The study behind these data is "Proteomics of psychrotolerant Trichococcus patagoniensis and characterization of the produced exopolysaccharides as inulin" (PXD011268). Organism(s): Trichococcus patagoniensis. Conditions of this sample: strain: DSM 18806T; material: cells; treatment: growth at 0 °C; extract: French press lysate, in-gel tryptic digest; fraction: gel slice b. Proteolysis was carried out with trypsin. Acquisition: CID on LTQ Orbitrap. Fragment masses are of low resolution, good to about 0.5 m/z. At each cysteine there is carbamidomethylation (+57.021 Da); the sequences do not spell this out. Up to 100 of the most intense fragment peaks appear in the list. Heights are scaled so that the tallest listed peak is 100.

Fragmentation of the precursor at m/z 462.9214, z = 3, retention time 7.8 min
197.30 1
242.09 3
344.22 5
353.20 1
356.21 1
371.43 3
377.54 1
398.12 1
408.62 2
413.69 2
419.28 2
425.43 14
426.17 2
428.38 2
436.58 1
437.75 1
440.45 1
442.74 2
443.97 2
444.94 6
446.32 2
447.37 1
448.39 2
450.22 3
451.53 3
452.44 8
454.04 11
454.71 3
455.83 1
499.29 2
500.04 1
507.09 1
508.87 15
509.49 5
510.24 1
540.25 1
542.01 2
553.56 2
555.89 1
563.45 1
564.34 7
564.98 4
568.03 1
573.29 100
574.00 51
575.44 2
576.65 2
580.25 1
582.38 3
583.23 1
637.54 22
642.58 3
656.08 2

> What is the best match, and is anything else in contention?
IKEISENQNRR
Estimated confidence: 99%

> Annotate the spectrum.
573.29 -> y4 | 344.22 -> y5 2+ | 452.44 -> y7 2+ | 508.87 -> y8 2+ | 637.54 -> y10 2+ | 425.43 -> y10 3+ | 242.09 -> b2

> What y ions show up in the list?
y4, y5, y7, y8 and y10.

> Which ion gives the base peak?
m/z 573.29 is identified as y4, representing the last 4 residues (QNRR), charge 1+.

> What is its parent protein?
GTPase Der (der, A0A2T5ILJ8), residues 344 to 354.